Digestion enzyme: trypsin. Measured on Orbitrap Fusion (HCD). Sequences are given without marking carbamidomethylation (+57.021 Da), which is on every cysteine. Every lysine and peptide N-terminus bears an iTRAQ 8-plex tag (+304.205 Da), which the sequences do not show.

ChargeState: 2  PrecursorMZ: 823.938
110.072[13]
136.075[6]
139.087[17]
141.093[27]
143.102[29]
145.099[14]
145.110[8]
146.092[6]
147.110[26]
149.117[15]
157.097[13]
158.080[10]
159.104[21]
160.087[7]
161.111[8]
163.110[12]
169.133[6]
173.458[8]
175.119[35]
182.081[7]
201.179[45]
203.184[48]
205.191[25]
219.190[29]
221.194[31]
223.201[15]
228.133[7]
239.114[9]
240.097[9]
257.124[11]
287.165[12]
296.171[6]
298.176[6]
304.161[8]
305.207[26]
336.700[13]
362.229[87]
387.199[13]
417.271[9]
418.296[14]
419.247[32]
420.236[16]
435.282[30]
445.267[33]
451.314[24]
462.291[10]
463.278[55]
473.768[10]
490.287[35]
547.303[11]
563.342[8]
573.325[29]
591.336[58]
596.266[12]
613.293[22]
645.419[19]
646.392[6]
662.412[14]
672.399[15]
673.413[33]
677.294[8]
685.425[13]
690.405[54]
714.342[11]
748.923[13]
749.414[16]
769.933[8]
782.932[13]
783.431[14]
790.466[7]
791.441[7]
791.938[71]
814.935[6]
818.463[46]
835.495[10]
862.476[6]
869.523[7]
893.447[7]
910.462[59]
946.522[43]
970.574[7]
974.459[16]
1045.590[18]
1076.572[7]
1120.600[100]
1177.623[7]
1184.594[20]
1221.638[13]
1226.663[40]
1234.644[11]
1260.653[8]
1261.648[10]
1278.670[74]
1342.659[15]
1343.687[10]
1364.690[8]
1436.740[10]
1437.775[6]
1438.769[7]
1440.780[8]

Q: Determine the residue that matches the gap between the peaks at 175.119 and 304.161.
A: The observed gap, 129.042, agrees with the residue mass of glutamate (E), 129.043.

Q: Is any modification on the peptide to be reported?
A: Yes, record oxidation on M10.

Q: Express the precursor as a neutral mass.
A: First m/z − 1.00728, then × 2: 1645.861 Da.

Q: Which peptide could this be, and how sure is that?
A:
1. GTPLPVTPEM[Oxidation]ER | 99%

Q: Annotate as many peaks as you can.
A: y1 = 175.12 | y2 = 304.16 | b1 = 362.23 | y3-CH4SO = 387.20 | a2 = 435.28 | b2-H2O = 445.27 | b2 = 463.28 | y5-CH4SO = 613.29 | a4 = 645.42 | b4 = 673.41 | y5 = 677.29 | y6-CH4SO = 714.34 | precursor-CH4SO(2+) = 791.94 | precursor-H2O(2+) = 814.94 | b6 = 869.52 | y8-CH4SO = 910.46 | b7 = 970.57 | y8 = 974.46 | y10-CH4SO = 1120.60 | y10 = 1184.59 | y11-CH4SO = 1221.64 | b10 = 1343.69

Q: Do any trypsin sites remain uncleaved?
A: No, none.

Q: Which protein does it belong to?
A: Nebulin isoform 3 (A0A481BBQ7), residues 6258 to 6269; it is shared, with other genes numbering 53.

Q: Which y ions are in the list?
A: y1, y2, y5, y8 and y10.

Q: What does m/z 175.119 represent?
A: Assignment for m/z 175.119: y1, i.e. the last residue (R), charge 1+.